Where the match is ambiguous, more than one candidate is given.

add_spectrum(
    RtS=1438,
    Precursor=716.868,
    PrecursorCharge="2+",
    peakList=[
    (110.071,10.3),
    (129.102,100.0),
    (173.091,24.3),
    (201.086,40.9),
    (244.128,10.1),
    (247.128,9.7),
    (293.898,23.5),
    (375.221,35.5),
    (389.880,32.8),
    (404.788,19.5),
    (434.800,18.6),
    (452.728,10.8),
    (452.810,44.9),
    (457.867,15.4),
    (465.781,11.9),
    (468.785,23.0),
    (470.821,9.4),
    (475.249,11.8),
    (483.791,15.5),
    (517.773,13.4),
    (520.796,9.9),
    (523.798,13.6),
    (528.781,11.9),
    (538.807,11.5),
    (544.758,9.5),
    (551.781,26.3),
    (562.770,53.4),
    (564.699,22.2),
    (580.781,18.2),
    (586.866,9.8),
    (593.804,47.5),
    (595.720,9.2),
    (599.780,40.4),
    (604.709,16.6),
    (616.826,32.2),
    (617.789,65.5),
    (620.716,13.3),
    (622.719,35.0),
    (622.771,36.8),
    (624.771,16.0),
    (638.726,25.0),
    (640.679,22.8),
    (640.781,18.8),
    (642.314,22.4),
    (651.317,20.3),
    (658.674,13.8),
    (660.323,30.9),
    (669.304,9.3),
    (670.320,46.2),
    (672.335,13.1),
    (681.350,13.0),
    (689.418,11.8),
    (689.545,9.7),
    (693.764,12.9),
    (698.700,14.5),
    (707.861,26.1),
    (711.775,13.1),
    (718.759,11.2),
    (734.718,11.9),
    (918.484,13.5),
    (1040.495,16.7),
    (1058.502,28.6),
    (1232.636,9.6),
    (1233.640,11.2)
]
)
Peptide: AEADKNDKSVKDL
Est. probability: 99%
PTMs: none
Elemental formula: C59H101N17O24
Share of listed intensity explained: 28%
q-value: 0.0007
Species: Homo sapiens
Measured neutral mass: 1431.721 Da
Peak annotations: {"y2": 247.13, "y3": 375.22, "y6": 689.42, "y8": 918.48, "y9²⁺": 523.80, "y11": 1232.64, "y11²⁺": 616.83, "y12²⁺": 681.35, "b2": 201.09, "b10": 1058.50, "b11²⁺": 593.80, "b12²⁺": 651.32, "y12-H2O²⁺": 672.34, "b10-H2O": 1040.50, "b12-H2O²⁺": 642.31, "a2": 173.09, "a3": 244.13, "prec-H2O²⁺": 707.86, "y11 M+1": 1233.64}

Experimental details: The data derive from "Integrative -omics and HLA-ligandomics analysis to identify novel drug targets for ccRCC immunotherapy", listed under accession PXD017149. Derived from Homo sapiens. The peptides were analyzed without enzymatic digestion. Instrument and fragmentation method: LTQ Orbitrap, HCD.